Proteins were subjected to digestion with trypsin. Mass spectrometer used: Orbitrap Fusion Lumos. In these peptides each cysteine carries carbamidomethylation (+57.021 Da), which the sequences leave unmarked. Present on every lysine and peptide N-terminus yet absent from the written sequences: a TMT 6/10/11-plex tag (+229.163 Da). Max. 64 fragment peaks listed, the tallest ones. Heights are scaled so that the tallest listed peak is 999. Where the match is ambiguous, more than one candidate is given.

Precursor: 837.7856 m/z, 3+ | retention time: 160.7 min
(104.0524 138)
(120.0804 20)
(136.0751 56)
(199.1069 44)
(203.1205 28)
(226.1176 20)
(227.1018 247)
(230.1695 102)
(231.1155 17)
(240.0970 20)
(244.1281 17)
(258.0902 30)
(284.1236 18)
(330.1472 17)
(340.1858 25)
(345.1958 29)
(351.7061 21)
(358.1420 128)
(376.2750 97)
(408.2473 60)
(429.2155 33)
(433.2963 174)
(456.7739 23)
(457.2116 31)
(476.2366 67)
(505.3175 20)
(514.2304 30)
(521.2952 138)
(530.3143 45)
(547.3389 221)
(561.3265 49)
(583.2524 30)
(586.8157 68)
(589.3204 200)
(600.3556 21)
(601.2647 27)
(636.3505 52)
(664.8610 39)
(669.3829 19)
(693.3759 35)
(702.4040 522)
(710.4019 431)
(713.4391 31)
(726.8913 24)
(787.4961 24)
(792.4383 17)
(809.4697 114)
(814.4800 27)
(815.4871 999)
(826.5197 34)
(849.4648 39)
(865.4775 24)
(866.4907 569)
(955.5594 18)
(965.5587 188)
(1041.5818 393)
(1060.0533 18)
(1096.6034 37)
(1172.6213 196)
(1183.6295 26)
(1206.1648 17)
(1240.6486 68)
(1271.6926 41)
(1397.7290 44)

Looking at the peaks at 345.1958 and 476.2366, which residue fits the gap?
The gap comes to 131.0408. The residue that fits is methionine (M), residue mass 131.0405.

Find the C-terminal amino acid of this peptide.
It is lysine (K).

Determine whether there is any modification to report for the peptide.
None to report.

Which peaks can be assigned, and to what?
y1 376.2750, y2 433.2963, y3 547.3389, y4 710.4019, y5 809.4697, y6 866.4907, y7 965.5587, y8 1096.6034, y9 1183.6295, y10 1240.6486, b1 345.1958, b2 476.2366, b3 589.3204, b4 702.4040, b5 815.4871, b7 1041.5818, b8 1172.6213, b9 1271.6926, y3-NH3 530.3143, y4-NH3 693.3759, y5-NH3 792.4383, y6-NH3 849.4648, b11-H2O 1397.7290, a3 561.3265, a5 787.4961, int. PE-CO 199.1069, int. MV-CO 203.1205, int. VGS-H2O 226.1176, int. PE 227.1018, int. MV 231.1155, int. VGS 244.1281, int. LPE 340.1858, int. PEM 358.1420, int. PEMV 457.2116, int. PEMVG 514.2304, int. PEMVGS 601.2647, immonium M 104.0524, immonium Y 136.0751, tag ion 230.1695

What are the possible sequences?
  DMIILPEMVGSMVGVYNGK - high

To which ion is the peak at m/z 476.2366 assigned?
The peak at m/z 476.2366 comes from b2, that is, the first 2 residues (DM), charge 1+.

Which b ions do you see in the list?
b1, b2, b3, b4, b5, b7, b8 and b9.